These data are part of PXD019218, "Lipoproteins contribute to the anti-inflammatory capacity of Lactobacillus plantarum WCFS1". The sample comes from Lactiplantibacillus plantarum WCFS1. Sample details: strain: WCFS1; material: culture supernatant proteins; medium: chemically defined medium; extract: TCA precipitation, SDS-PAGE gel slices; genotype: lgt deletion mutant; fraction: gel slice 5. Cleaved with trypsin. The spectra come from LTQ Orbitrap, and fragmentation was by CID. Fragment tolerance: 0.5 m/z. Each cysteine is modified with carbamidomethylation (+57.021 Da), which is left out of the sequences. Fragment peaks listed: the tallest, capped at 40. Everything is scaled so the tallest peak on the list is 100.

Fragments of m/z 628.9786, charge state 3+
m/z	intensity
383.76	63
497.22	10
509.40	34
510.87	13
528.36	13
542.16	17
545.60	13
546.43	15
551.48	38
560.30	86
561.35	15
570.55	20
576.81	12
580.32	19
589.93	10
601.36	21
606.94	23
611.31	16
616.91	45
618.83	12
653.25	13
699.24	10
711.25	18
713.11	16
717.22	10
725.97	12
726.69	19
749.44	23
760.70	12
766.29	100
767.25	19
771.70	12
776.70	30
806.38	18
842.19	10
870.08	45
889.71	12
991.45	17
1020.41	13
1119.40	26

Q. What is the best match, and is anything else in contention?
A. DSMTIKAGDTVWAYAQK, probability 99%

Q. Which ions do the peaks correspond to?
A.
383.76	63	y_6++
497.22	10	unassigned
509.40	34	y_4
510.87	13	b_10++
528.36	13	unassigned
542.16	17	unassigned
545.60	13	unassigned
546.43	15	unassigned
551.48	38	b_11-H2O++
560.30	86	b_11++
561.35	15	unassigned
570.55	20	unassigned
576.81	12	unassigned
580.32	19	y_5
589.93	10	unassigned
601.36	21	unassigned
606.94	23	unassigned
611.31	16	unassigned
616.91	45	unassigned
618.83	12	unassigned
653.25	13	b_12++
699.24	10	unassigned
711.25	18	unassigned
713.11	16	unassigned
717.22	10	unassigned
725.97	12	y_13++
726.69	19	unassigned
749.44	23	unassigned
760.70	12	unassigned
766.29	100	y_6
767.25	19	y_6 13C
771.70	12	unassigned
776.70	30	y_14++
806.38	18	b_15++
842.19	10	y_15++
870.08	45	b_16++
889.71	12	unassigned
991.45	17	unassigned
1020.41	13	b_10
1119.40	26	b_11

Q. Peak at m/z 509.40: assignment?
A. m/z 509.40 is due to y_4, that is, the last 4 residues (YAQK), charge 1+.

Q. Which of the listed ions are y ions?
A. y4, y5, y6, y13, y14 and y15.